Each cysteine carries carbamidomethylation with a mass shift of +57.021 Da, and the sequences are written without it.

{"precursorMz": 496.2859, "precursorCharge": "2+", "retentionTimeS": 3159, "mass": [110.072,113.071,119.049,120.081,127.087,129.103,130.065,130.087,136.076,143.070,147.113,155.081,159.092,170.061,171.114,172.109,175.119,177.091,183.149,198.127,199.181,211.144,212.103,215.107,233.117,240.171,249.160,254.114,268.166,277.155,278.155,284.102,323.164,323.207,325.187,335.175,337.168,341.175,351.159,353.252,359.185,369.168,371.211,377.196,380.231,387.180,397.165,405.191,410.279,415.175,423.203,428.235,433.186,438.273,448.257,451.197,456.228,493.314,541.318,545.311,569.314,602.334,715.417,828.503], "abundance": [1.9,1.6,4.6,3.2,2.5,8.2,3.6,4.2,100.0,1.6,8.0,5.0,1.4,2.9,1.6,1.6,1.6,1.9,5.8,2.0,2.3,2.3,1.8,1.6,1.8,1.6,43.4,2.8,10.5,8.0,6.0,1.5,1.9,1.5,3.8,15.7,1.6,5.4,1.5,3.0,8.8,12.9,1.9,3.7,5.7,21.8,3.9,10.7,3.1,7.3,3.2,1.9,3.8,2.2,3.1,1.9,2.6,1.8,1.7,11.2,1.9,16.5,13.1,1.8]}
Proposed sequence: YLLGPLGMK
Probability correct: 99%
PTMs: none
Theoretical neutral mass: 990.5572 Da
Precursor mass error: +0.0 ppm
Matched intensity: 63%
Bond coverage: 8 of 8
Marked peaks:
Imm-Y 136.076
a2 249.160
y6 602.334
y3 335.175
y7 715.417
y5 545.311
int. LGP 268.166
y1-H2O 129.103
y1 147.113
b2 277.155
y2 278.155
int. PL-CO 183.149
int. GP 155.081
y1-NH3 130.087
int. GPLG 325.187
y4 448.257
int. GP-CO 127.087
int. PL 211.144
y8 828.503
int. LG 171.114

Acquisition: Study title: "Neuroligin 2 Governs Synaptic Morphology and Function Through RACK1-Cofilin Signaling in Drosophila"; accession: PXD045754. The sample was sourced from Drosophila melanogaster. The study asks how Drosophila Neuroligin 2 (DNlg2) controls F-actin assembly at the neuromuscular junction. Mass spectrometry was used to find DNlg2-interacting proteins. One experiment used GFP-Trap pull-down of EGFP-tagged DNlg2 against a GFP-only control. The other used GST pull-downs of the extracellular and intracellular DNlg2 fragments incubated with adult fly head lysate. Recorded for this sample: extract: affinity pull-down. The peptides result from digestion with trypsin. Instrument and fragmentation method: Q Exactive, HCD.